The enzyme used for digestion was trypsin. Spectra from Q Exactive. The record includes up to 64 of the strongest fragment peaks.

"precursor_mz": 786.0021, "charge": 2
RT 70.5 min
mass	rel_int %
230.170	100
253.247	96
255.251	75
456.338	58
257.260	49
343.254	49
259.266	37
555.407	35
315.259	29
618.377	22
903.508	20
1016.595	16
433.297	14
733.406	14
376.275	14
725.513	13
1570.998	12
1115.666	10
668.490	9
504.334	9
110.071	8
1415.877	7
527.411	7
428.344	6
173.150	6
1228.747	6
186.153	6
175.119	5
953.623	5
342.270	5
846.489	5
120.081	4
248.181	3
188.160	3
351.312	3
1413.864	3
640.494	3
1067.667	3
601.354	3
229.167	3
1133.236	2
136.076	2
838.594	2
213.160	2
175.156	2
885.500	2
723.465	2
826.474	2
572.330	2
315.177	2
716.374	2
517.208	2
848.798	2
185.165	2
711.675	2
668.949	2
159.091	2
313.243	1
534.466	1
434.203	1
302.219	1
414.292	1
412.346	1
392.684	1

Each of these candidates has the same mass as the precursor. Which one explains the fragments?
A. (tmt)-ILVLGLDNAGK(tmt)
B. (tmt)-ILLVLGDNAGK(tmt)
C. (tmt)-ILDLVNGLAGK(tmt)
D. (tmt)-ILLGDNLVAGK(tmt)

Option A, (tmt)-ILVLGLDNAGK(tmt).

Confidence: 99%
Ion assignments: int. LV-CO = 185.165, int. LV = 213.160, intact tag = 230.170, a1 = 315.259, b1 = 343.254, y1 = 376.275, a2 = 428.344, y2 = 433.297, b2 = 456.338, y3 = 504.334, a3 = 527.411, b3 = 555.407, y4-NH3 = 601.354, y4 = 618.377, a4 = 640.494, b4 = 668.490, y5-NH3 = 716.374, b5 = 725.513, y5 = 733.406, b6 = 838.594, y6 = 846.489, y7-H2O = 885.500, y7 = 903.508, b7 = 953.623, y8 = 1016.595, b8 = 1067.667, y9 = 1115.666, y10 = 1228.747, prec = 1570.998